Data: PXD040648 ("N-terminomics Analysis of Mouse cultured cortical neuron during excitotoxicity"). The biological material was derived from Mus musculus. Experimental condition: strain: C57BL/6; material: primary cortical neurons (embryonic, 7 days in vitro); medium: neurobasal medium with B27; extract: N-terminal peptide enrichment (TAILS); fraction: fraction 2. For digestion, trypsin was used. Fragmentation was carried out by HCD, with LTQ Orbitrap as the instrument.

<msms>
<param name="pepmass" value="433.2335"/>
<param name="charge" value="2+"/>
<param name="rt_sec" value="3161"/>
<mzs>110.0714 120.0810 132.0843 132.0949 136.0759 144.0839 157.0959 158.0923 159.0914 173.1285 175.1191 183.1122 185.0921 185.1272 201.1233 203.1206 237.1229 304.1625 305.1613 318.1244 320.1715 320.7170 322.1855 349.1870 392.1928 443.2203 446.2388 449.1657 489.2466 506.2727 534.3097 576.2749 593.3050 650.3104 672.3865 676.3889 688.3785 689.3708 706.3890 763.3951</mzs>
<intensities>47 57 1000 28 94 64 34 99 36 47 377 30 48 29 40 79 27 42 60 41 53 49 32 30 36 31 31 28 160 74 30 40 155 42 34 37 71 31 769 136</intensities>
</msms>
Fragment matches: 120.0810 (imm(F)), 132.0843 (a1), 157.0959 (int(SP-CO)), 158.0923 (y1-NH3), 173.1285 (int(IS-CO)), 175.1191 (y1), 183.1122 (int(IS-H2O)), 185.0921 (int(SP)), 201.1233 (int(IS)), 305.1613 (y2-NH3), 322.1855 (y2), 392.1928 (y3-NH3), 489.2466 (y4-NH3), 506.2727 (y4), 576.2749 (y5-NH3), 593.3050 (y5), 688.3785 (y6-H2O), 706.3890 (y6)
Suggested sequence: [+28.0313]-MISPSFR (45%); or [+28.0313]-MLSPSFR (45%)
Precursor neutral mass: 864.452 Da